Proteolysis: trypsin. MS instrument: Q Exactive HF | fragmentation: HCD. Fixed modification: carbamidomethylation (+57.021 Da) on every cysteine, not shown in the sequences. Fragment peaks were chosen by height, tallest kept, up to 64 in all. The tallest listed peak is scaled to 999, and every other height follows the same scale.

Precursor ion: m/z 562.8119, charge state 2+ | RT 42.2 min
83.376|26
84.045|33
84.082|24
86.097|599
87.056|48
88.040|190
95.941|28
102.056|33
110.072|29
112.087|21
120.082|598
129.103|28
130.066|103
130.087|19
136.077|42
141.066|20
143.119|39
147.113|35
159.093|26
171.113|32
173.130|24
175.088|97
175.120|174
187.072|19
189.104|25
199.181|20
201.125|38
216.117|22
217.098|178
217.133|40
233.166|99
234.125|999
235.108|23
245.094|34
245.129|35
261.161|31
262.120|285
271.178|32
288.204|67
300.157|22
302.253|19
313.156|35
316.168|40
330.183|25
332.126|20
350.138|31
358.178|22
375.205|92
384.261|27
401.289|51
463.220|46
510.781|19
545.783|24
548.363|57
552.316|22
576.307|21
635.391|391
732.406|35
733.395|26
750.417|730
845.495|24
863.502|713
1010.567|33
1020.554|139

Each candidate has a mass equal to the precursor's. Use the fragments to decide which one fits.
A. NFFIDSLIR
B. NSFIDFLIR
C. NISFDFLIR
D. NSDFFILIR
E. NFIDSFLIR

Answer: E
Counting the matched b and y ions gives 6 for A, 5 for B, 5 for C, 4 for D and 10 for E.

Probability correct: 0.99
Assigned peaks: 175.120: y1, 288.204: y2, 401.289: y3, 548.363: y4, 635.391: y5, 750.417: y6, 863.502: y7, 1010.567: y8, 262.120: b2, 375.205: b3, 271.178: y2-NH3, 384.261: y3-NH3, 732.406: y6-H2O, 733.395: y6-NH3, 845.495: y7-H2O, 245.094: b2-NH3, 358.178: b3-NH3, 87.056: a1, 234.125: a2, 217.098: int. SF-H2O, 233.166: int. FI-CO, 235.108: int. SF, 261.161: int. FI, 332.126: int. DSF-H2O, 350.138: int. DSF, 463.220: int. FIDS, 86.097: imm. L/I, 88.040: imm. D, 112.087: imm. R-NH3, 120.082: imm. F